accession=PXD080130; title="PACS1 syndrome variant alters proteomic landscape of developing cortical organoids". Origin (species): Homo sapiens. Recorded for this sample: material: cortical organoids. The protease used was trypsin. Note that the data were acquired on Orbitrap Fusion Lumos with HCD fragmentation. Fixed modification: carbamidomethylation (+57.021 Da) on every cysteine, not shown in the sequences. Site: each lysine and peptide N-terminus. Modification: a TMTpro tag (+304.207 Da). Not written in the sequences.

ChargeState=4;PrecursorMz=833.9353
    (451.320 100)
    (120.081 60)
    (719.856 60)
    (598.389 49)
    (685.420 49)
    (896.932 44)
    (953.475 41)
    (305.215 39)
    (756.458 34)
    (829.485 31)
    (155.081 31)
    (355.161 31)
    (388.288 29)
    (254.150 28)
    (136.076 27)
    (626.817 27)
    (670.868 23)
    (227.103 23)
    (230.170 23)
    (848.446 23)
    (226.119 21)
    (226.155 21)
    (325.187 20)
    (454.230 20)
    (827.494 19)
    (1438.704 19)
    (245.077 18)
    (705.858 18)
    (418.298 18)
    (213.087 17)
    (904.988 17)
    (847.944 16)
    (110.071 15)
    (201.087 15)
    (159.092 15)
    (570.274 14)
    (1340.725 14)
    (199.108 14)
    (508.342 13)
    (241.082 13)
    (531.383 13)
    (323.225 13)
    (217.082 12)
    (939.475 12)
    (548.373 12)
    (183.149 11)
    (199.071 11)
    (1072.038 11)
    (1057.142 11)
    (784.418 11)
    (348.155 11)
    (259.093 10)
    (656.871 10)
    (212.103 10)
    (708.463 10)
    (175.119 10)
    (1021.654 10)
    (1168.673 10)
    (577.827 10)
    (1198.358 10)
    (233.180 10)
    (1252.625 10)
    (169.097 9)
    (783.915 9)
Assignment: LDRAS[Phospho]PDLWPEQLPGVAEFAASFK (prob. 99%)
Mods: phosphorylation on S5; Molecular formula: C138[13C]14H233N32[15N]4O45P; Calculated mass: 3331.7139 Da; Precursor mass error: -0.5 ppm; Explained intensity: 70%; Cleavages seen: 11 of 23; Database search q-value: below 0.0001; Organism: Homo sapiens
What each peak is:
    (451.320 100) y1+
    (120.081 60) immonium F
    (719.856 60) b9++
    (598.389 49) y2+
    (685.420 49) y3+
    (896.932 44) b12++
    (953.475 41) b13++
    (305.215 39) intact tag
    (756.458 34) y4+
    (829.485 31) b5-H3PO4+
    (155.081 31) int(PG)
    (355.161 31) int(PEQ)
    (388.288 29) none
    (254.150 28) int(PGV)
    (136.076 27) none
    (626.817 27) b8++
    (670.868 23) b9-H3PO4++
    (227.103 23) int(PE)
    (230.170 23) none
    (848.446 23) b12-H3PO4++ M+1
    (226.119 21) none
    (226.155 21) none
    (325.187 20) int(PGVA)
    (454.230 20) int(PGVAE)
    (827.494 19) y5+
    (1438.704 19) b9+
    (245.077 18) none
    (705.858 18) none
    (418.298 18) b1+
    (213.087 17) int(PD)
    (904.988 17) none
    (847.944 16) b12-H3PO4++
    (110.071 15) none
    (201.087 15) int(AE)
    (159.092 15) immonium W
    (570.274 14) b7++
    (1340.725 14) b9-H3PO4+
    (199.108 14) int(PE-CO)
    (508.342 13) none
    (241.082 13) none
    (531.383 13) none
    (323.225 13) none
    (217.082 12) none
    (939.475 12) none
    (548.373 12) none
    (183.149 11) none
    (199.071 11) none
    (1072.038 11) none
    (1057.142 11) none
    (784.418 11) b11-H3PO4++ M+1
    (348.155 11) int(AEF)
    (259.093 10) none
    (656.871 10) y10-H2O++
    (212.103 10) none
    (708.463 10) none
    (175.119 10) none
    (1021.654 10) none
    (1168.673 10) none
    (577.827 10) b8-H3PO4++
    (1198.358 10) none
    (233.180 10) none
    (1252.625 10) b8+
    (169.097 9) none
    (783.915 9) b11-H3PO4++